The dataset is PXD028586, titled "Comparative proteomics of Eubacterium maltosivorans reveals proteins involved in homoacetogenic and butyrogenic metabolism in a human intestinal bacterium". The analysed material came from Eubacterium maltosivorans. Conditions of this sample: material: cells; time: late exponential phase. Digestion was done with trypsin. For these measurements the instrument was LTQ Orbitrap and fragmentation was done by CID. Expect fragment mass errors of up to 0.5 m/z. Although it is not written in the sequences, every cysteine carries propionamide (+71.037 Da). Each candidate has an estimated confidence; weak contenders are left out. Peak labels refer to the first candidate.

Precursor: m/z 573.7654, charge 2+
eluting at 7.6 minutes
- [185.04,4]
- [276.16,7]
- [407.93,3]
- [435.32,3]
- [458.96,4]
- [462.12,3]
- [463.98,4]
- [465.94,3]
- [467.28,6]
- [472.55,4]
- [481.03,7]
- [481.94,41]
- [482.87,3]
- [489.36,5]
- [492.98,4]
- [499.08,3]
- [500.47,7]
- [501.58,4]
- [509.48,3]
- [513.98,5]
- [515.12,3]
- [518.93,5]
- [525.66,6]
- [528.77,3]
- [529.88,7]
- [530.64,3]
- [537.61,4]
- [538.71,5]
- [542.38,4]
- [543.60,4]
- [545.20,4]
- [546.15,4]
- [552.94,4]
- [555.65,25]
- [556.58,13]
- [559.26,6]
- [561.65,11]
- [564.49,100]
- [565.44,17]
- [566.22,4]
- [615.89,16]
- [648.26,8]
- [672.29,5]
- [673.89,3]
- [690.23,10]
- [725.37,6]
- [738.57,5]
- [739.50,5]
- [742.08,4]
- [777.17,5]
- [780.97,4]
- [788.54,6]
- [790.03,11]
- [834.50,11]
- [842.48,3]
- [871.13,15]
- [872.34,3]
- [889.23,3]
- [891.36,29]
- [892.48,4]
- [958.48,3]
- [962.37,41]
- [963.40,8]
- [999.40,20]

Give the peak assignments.
- y2, 276.16
- y5, 648.26
- y7, 834.50
- y8, 891.36
- y9, 962.37
- y9(2+), 481.94
- b2, 185.04
- b10, 999.40
- b8-NH3, 725.37
- prec-H2O(2+), 564.49
- y8+i, 892.48
- y9+i, 963.40

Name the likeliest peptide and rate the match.
ALAGGEENEKE, 99%

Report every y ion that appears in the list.
y2, y5, y7, y8 and y9.

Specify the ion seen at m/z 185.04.
Identity of m/z 185.04: b2 - the first 2 residues (AL), charge 1+.

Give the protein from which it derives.
histidine kinase (CPZ25_007765, A0A4P9C717), residues 590 to 600.

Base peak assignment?
The peak at m/z 564.49 comes from prec-H2O(2+), that is, the whole peptide after loss of water.